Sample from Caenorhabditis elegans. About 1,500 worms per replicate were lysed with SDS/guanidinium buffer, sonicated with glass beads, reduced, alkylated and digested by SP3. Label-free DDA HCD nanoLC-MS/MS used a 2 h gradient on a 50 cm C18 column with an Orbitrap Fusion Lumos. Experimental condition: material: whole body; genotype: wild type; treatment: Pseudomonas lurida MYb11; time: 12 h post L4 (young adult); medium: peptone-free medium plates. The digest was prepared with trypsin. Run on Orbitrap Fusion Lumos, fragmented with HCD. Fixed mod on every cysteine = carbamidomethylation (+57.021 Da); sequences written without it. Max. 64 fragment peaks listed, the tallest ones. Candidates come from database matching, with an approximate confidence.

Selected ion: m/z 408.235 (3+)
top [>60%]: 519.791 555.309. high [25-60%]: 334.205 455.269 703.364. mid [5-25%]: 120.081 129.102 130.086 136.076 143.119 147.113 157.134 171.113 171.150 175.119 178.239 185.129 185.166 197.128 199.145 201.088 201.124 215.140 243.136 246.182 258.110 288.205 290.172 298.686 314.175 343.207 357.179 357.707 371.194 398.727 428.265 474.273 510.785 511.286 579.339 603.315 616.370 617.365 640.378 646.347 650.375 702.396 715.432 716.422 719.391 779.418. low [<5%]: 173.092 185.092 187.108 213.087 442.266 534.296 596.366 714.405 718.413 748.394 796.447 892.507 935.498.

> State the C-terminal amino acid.
R = arginine.

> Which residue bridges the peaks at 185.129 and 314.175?
The residue matching the gap of 129.046 is glutamate (E), residue mass 129.043.

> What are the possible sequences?
IAEIEAPRPAR
Confidence: 0.99

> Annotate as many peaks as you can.
a2+ 157.13, int AE-CO 173.09, y1+ 175.12, b2+ 185.13, int AE 201.09, int EI-CO 215.14, int EI 243.14, y5-NH3++ 290.17, y5++ 298.69, b3+ 314.18, y6++ 334.21, y3+ 343.21, y7++ 398.73, y8++ 455.27, y9-H2O++ 510.79, y9-H2O++ isotope 511.29, y9++ 519.79, y10++ 555.31, y5-NH3+ 579.34, y5+ 596.37, y6-NH3+ 650.38, y7-NH3+ 779.42, y7+ 796.45, y8-NH3+ 892.51